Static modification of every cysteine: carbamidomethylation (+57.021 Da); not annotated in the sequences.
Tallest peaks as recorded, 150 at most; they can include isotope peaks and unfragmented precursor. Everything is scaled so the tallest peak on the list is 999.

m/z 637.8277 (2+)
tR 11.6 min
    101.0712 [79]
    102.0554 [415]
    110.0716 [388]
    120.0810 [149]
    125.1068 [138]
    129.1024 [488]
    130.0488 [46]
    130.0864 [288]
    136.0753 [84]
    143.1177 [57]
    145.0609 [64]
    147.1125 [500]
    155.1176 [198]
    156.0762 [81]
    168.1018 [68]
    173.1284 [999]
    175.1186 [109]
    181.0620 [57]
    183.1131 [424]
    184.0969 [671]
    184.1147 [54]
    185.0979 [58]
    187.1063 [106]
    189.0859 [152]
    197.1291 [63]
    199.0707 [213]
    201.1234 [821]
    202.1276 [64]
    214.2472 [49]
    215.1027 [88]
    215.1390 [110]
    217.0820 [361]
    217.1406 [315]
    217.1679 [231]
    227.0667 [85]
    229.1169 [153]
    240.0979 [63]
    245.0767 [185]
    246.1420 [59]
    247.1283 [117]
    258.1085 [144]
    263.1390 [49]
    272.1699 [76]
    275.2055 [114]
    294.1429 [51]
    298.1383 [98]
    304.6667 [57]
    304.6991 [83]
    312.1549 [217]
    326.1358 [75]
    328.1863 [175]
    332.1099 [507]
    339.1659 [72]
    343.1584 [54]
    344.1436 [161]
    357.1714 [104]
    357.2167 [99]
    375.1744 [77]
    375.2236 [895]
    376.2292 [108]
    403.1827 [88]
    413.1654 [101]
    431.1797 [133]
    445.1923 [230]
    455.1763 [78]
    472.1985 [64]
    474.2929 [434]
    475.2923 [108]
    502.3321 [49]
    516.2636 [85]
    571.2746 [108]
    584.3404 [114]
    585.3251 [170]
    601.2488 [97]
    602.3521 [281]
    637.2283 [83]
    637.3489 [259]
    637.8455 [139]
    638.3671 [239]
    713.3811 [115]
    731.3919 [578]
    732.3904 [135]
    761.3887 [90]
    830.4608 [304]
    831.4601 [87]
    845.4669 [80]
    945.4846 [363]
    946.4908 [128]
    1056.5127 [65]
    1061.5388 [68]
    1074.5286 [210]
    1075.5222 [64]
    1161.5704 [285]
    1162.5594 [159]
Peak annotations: y1 +K 147.1125, y2 +K[Succinyl] 375.2236, y3 +V 474.2929, y4 +Q 602.3521, y5 +E 731.3919, y6 +V 830.4608, y7 +D 945.4846, y8 +E 1074.5286, y9 +S 1161.5704, b2 +LS 201.1234, b4 +ED 445.1923, y1-H2O 129.1024, y1-NH3 130.0864, y4-H2O 584.3404, y4-NH3 585.3251, y5-H2O 713.3811, y8-H2O 1056.5127, b2-H2O 183.1131, b3-H2O 312.1549, a2 173.1284, int DV-CO 187.1063, int SE-CO 189.0859, int SE-H2O 199.0707, int DV 215.1027, int SE 217.0820, int ED-H2O 227.0667, int VE 229.1169, int EQ-H2O 240.0979, int ED 245.0767, int EQ 258.1085, int EDV-H2O 326.1358, int VK[Succinyl] 328.1863, int SED 332.1099, int EDV 344.1436, int SEDV 431.1797, immonium Q 101.0712, immonium E 102.0554, b2-H2O 13C 184.1147, b2 13C 202.1276, y2 13C 376.2292, y3 13C 475.2923, y5 13C 732.3904, y6 13C 831.4601, y7 13C 946.4908
ID: LSEDVEQVK[Succinyl]K
Probability: 99%
Mods: succinylation on K9; Molecular formula: C54H91N13O22; Theoretical neutral mass: 1273.6402 Da; Intensity explained: 66%; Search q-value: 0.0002; Source protein: Syntaxin-1B (Stx1b, P61264); Organism: Mus musculus; Neutral mass: 1273.641 Da; Order not fixed by the main ion series: none

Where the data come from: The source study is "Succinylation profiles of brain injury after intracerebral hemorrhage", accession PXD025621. Organism: Mus musculus. Sample conditions: strain: C57BL/6; material: brain tissue; treatment: sham (saline injection); time: 3 days after surgery; extract: succinyllysine-enriched peptides. For digestion, trypsin was used. MS/MS on Q Exactive HF, fragmentation by HCD.